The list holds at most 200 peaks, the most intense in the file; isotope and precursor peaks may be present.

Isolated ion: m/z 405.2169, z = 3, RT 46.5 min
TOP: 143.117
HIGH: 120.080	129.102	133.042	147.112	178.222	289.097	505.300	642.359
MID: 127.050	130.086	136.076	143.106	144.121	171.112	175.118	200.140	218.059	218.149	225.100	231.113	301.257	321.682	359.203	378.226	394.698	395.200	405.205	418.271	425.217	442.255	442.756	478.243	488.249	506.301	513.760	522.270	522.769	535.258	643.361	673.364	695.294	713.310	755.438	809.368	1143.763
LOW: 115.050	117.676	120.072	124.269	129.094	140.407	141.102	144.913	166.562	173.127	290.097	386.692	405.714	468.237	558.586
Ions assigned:
m/z 147.112: y1
m/z 218.149: y2
m/z 418.271: y4
m/z 505.300: y5
m/z 642.359: y6
m/z 321.682: y6^2+
m/z 755.438: y7
m/z 378.226: y7^2+
m/z 442.255: y9^2+
m/z 522.270: y10^2+
m/z 171.112: b2
m/z 129.102: y1-H2O
m/z 130.086: y1-NH3
m/z 200.140: y2-H2O
m/z 513.760: y10-NH3^2+
m/z 143.117: a2
m/z 218.059: internal C(+57.02)G
m/z 225.100: internal HS
m/z 289.097: internal C(+57.02)GA
m/z 425.217: internal IHSS
m/z 133.042: imm C(cam)
m/z 144.121: a2 isotope
m/z 290.097: internal C(+57.02)GA isotope
m/z 442.756: y9^2+ isotope
m/z 506.301: y5 isotope
m/z 522.769: y10^2+ isotope
m/z 643.361: y6 isotope
Suggested sequence: GLC(+57.02)GAIHSSIAK
Confidence: confident
Other contenders: n/a
Formula: C51H88N16O16S
Calculated mass: 1212.6285 Da
Mass error: +0.3 ppm
Share of listed intensity explained: 64%
Cleavages seen: 8 of 11
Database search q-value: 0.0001
Precursor neutral mass: 1212.629 Da

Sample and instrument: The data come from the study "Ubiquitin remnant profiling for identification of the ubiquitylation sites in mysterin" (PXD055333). Organism: Homo sapiens. Recorded for this sample: strain: HEK293T; material: cells; genotype: mysterin RING finger and ATPase mutant (H4014N/K2426A/K2775A) overexpression; extract: K-ε-GG ubiquitin remnant peptide enrichment. Proteins were cut into peptides with trypsin. Instrument and fragmentation method: Orbitrap Fusion Lumos, HCD.